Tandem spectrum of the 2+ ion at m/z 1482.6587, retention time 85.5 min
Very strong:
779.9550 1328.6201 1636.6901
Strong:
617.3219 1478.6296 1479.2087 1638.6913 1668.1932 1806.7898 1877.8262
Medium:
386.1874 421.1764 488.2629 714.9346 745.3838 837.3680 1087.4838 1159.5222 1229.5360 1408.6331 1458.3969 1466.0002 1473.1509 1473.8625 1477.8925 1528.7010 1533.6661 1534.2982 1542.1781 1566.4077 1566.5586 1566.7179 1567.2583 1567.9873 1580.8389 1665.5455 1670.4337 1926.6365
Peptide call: EVEDSELADVAAVSAGNNDEIGNMIAEAM
Assignment confidence: 60%
Alternative assignments: another sequence or form - 40%
Observed mass: 2963.303 Da
Assigned peaks: 421.1764 -> y4, 1087.4838 -> b10, 1229.5360 -> b12, 1328.6201 -> b13, 1478.6296 -> y14, 1636.6901 -> y16, 1806.7898 -> y18, 1877.8262 -> y19

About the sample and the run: The sample is from Arabidopsis thaliana. Enzymatic digestion was performed using trypsin. Acquired on maXis.